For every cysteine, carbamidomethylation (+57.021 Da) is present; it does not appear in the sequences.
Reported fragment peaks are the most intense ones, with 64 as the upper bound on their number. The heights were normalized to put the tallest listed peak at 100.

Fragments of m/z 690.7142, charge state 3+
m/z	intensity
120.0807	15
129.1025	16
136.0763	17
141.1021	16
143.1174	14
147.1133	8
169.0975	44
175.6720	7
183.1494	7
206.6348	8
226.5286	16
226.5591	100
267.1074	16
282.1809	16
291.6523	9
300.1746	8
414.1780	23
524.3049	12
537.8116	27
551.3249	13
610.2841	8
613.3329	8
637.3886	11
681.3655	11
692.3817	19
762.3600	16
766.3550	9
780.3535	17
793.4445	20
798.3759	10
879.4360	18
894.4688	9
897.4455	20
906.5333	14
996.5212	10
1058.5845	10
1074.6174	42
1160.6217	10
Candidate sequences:
  EHFPVSTVVPAILEIYQK (confidence 0.99)
Mods: none; Matched intensity: 59%; From protein: Metalloprotease (FOMPIDRAFT_159018, S8FVW8); Protein positions: 439-456
Peak labels:
| m/z | ion |
|---|---|
| 120.0807 | immonium F |
| 129.1025 | y1-H2O |
| 136.0763 | immonium Y |
| 141.1021 | int PA-CO |
| 147.1133 | y1 |
| 169.0975 | int PA |
| 267.1074 | b2 |
| 282.1809 | int PAI |
| 414.1780 | b3 |
| 524.3049 | int PAILE |
| 537.8116 | y9^2+ |
| 551.3249 | y4 |
| 637.3886 | int PAILEI |
| 780.3535 | b7-H2O |
| 793.4445 | y6 |
| 798.3759 | b7 |
| 879.4360 | b8-H2O |
| 897.4455 | b8 |
| 906.5333 | y7 |
| 996.5212 | b9 |
| 1074.6174 | y9 |

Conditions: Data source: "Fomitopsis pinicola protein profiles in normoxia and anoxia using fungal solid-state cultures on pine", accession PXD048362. The sample originates from Fomitopsis pinicola. Proteins run briefly into SDS-PAGE, excised as a single band, trypsin digested; peptides analysed by LC-MS/MS on an Orbitrap (Q-Exactive HF / Exploris 480). enzyme=trypsin. Spectra were acquired on Orbitrap Exploris 480.